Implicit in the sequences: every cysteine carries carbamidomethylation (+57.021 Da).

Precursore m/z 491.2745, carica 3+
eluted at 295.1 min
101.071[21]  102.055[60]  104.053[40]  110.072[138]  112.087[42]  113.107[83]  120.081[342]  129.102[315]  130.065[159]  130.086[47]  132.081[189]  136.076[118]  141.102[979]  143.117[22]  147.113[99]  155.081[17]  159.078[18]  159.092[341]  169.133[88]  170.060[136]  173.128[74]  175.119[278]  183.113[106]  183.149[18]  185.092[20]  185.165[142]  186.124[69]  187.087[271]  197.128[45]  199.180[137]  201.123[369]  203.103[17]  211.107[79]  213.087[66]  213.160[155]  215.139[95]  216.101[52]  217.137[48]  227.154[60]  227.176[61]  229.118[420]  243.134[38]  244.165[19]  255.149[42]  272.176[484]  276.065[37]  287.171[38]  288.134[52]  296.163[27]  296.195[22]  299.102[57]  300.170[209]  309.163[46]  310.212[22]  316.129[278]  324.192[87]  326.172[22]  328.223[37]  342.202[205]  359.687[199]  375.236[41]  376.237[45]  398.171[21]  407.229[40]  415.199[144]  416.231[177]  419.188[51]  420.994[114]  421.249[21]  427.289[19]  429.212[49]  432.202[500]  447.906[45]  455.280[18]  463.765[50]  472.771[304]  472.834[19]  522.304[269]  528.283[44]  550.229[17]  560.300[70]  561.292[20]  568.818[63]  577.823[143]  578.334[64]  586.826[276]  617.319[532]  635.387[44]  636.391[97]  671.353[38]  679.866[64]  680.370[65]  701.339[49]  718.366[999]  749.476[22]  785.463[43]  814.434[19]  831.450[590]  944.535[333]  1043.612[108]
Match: LWEVLLTGKPCR
Probability: 0.99
Calculated mass: 1470.8017 Da; Intensity explained: 66%; Cleavages seen: 10 of 11; Protein match: TBC1 domain family member 21 (TBC1D21, Q8IYX1); Position in protein: 257-268; Protein's organism: Homo sapiens; Observed mass: 1470.802 Da; Residues the ladder does not order: P10-C11
Interpreted peaks: 102.055: imm(E); 112.087: imm(R-NH3); 159.078: int(TG); 159.092: imm(W); 175.119: y1; 185.165: int(VL-CO); 186.124: int(GK); 197.128: int(LT-H2O); 199.180: int(LL-CO); 201.123: int(EV-CO); 211.107: int(EV-H2O); 213.160: int(VL); 215.139: int(LT); 227.176: int(LL); 229.118: int(EV); 272.176: a2; 287.171: int(TGK); 288.134: int(WE-CO); 300.170: b2; 309.163: y5^2+; 310.212: int(LLT-H2O); 316.129: int(WE); 324.192: int(EVL-H2O); 328.223: int(LLT); 342.202: int(EVL); 359.687: y6^2+; 415.199: int(WEV); 416.231: y7^2+; 427.289: int(VLLT); 429.212: b3; 432.202: y3; 463.765: y8-H2O^2+; 472.771: y8^2+; 522.304: y9^2+; 528.283: b4; 560.300: y4; 577.823: y10-H2O^2+; 586.826: y10^2+; 617.319: y5; 671.353: y11-NH3^2+; 679.866: y11^2+; 680.370: y11^2+ iso1; 701.339: y6-NH3; 718.366: y6; 831.450: y7; 944.535: y8; 1043.612: y9

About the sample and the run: The sample comes from Homo sapiens. Conditions of this sample: material: ejaculated spermatozoa. The digesting enzyme was trypsin. Ion dissociation was performed by HCD.